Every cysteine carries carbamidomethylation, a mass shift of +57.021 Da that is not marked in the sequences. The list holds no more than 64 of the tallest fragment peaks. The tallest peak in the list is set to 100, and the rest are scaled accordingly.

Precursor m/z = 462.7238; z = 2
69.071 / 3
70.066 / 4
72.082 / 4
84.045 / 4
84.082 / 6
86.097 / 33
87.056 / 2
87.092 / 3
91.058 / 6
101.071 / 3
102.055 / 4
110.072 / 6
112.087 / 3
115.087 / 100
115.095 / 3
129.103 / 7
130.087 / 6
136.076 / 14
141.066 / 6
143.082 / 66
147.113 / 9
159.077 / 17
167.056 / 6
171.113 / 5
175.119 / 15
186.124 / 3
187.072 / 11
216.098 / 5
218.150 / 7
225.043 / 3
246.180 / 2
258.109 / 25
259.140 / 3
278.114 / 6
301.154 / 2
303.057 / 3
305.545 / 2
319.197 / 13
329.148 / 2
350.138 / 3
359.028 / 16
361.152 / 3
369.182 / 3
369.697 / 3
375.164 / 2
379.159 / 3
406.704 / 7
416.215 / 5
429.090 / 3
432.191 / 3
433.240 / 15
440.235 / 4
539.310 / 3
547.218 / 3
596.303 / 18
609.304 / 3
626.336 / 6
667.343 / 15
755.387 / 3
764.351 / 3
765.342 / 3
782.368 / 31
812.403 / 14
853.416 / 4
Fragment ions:
147.113 → y1 +K
218.150 → y2 +A
319.197 → y3 +T
433.240 → y4 +N
596.303 → y5 +Y
667.343 → y6 +A
782.368 → y7 +D
143.082 → b2 +AA
258.109 → b3 +D
329.148 → b4 +A
129.103 → y1-H2O
130.087 → y1-NH3
416.215 → y4-NH3
764.351 → y7-H2O
765.342 → y7-NH3
115.087 → a2
159.077 → internal-AD-CO
187.072 → internal-AD
216.098 → internal-NT
278.114 → internal-YN
350.138 → internal-DAY
361.152 → internal-YNT-H2O
379.159 → internal-YNT
84.082 → imm K-NH3
87.056 → imm N
136.076 → imm Y
Top candidate: AADAYNTAK
Match probability: 99%
Mods: none
Chemical formula: C39H61N11O15
Monoisotopic mass: 923.4349 Da
Mass error: -2.0 ppm
Bond coverage: 7 of 8
Neutral mass: 923.433 Da
Stretches of unproven order: none

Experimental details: Protease: trypsin. Fragmentation used: HCD.